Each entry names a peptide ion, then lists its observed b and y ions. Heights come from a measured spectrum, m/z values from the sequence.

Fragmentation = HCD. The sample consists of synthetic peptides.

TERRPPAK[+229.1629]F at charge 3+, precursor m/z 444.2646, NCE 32
* 166.086|32 y1
* 231.098|9 b2
* 272.154|25 b4(2+)
* 346.221|15 y4(2+)
* 387.199|9 b3
* 394.747|46 y5(2+)
* 472.798|28 y6(2+)
* 523.344|100 y2
* 543.300|14 b4
* 594.381|48 y3
* 691.434|43 y4
* 788.487|40 y5
* 808.442|11 b7

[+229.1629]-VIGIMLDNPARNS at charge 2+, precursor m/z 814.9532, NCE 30
* 220.093|1 y2
* 329.239|55 b1
* 376.194|2 y3
* 442.323|30 b2
* 499.344|13 b3
* 544.284|12 y5
* 612.428|20 b4
* 658.327|100 y6
* 705.410|18 b11(2+)
* 743.469|14 b5
* 762.432|17 b12(2+)
* 773.354|6 y7
* 856.553|7 b6
* 886.438|7 y8
* 971.580|52 b7
* 1017.478|11 y9
* 1085.623|10 b8
* 1130.562|2 y10
* 1187.584|14 y11
* 1253.713|1 b10
* 1300.668|15 y12

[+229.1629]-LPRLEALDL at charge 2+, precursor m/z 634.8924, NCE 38
* 132.102|6 y1
* 247.129|14 y2
* 343.254|23 b1
* 355.250|2 b4(2+)
* 360.213|1 y3
* 419.771|24 b5(2+)
* 455.290|13 b6(2+)
* 511.832|17 b7(2+)
* 569.345|100 b8(2+)
* 838.535|2 b5
* 909.572|2 b6
* 926.531|12 y8
* 1022.656|2 b7
* 1137.683|1 b8

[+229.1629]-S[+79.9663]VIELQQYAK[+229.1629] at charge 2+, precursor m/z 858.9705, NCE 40
* 376.276|100 y1
* 397.169|49 b1
* 447.313|75 y2
* 496.237|5 b2
* 609.321|13 b3
* 610.376|66 y3
* 738.435|29 y4
* 866.493|24 y5
* 979.577|25 y6
* 1108.620|17 y7
* 1221.704|13 y8
* 1320.772|5 y9